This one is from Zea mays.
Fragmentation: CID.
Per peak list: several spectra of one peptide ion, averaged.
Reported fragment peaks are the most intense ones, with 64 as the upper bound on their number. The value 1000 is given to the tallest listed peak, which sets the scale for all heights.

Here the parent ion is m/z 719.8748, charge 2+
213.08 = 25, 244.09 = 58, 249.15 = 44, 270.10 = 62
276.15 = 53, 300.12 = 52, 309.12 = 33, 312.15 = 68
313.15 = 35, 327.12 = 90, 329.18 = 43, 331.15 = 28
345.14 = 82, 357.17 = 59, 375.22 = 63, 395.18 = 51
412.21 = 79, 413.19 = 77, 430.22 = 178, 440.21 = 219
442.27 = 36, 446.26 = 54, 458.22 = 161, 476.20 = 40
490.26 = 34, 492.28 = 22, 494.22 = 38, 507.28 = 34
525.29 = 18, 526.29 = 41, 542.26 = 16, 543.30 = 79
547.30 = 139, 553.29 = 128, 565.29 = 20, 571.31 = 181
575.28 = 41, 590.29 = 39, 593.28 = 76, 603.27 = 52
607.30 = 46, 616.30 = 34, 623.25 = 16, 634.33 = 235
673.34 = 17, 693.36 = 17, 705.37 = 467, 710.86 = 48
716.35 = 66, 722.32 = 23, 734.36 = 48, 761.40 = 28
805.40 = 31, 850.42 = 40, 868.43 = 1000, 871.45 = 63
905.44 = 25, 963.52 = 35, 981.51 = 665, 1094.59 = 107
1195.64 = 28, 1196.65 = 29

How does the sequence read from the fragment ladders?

The precursor sits at m/z 719.8748 with charge 2+, so the neutral mass is 1437.735 Da.

y ions in order from the C-terminus, measured from water plus a proton (19.018):
y2 276.15: +257.13 = a gap that could be A + W, or E + K, or R + T
y3 375.22: +99.07 = V
y4 446.26: +71.04 = A
y5 547.30: +101.04 = T
y6 634.33: +87.03 = S
y7 705.37: +71.04 = A
y8 868.43: +163.06 = Y
y9 981.51: +113.08 = L/I
y10 1094.59: +113.08 = L/I
y11 1195.64: +101.05 = T
Gap from the last y ion to MH+: 243.10 = a gap that could be D + K, or D + Q, or E + N, or G + W

b series, read from the N-terminus, beginning at a proton (1.007):
b? 244.09: +243.08 = a gap that could be D + Q, or E + N, or G + W
b? 345.14: +101.05 = T
b? 458.22: +113.08 = L/I
b? 571.31: +113.09 = L/I
b? 734.36: +163.05 = Y
b? 805.40: +71.04 = A

Putting the steps together: [243.08]TLLYASTAV[257.13]. This is not a full sequence. Mass does not tell L from I, so L stands for either.

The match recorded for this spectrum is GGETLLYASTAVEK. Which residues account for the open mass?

GGE weighs 243.086, for the gap of 243.08.
EK weighs 257.138, for the gap of 257.13.
Its calculated mass is 1437.735 Da, and the precursor gives 1437.735.

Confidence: 99%
Marked peaks: b3 244.09 | y2 276.15 | b4-H2O 327.12 | int. ASTA 331.15 | b4 345.14 | y3 375.22 | a5 430.22 | b5-H2O 440.21 | y4 446.26 | b5 458.22 | a6 543.30 | y5 547.30 | b6-H2O 553.29 | b6 571.31 | y6 634.33 | y7 705.37 | precursor-H2O²⁺ 710.86 | b7-H2O 716.35 | b7 734.36 | b8 805.40 | y8-H2O 850.42 | y8 868.43 | y9 981.51 | y10 1094.59 | y11 1195.64 | y11+i 1196.65